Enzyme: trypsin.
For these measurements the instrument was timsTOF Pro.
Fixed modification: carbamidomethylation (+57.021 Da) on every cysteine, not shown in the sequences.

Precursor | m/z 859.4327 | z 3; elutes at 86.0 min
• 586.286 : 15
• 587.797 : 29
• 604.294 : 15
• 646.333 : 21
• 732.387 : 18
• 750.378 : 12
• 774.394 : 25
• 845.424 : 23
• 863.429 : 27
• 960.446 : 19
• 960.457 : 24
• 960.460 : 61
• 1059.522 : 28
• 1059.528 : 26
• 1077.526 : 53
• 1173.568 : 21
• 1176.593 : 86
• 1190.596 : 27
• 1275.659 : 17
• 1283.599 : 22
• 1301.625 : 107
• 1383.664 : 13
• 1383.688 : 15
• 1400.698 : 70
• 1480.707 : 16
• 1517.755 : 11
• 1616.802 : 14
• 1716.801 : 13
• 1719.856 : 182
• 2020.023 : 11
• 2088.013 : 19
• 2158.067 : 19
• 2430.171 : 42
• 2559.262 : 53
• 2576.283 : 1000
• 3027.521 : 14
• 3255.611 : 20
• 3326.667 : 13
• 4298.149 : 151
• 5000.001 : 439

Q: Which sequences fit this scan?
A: RFDNLQADVNQVVDVMKDNLDK
Confidence: confident, 99%

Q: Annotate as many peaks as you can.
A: 2576.283 is parent, 1301.625 is b11, 1176.593 is y10, 1400.698 is b12, 1077.526 is y9, 2430.171 is b21, 1059.522 is b9, 863.429 is y7, 774.394 is b6, 960.457 is b8, 845.424 is b7, 1283.599 is b11-18, 1173.568 is b10, 646.333 is b5, 2158.067 is y19, 2088.013 is b18, 732.387 is y6, 1275.659 is y11, 586.286 is y5-18, 604.294 is y5, 1383.664 is b12-17, 750.378 is b13^2, 1517.755 is y13

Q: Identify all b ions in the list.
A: b5, b6, b7, b8, b9, b10, b11, b12, b13, b18 and b21.

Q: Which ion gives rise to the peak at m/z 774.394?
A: The ion b6 accounts for m/z 774.394: the first 6 residues (RFDNLQ), charge 1+.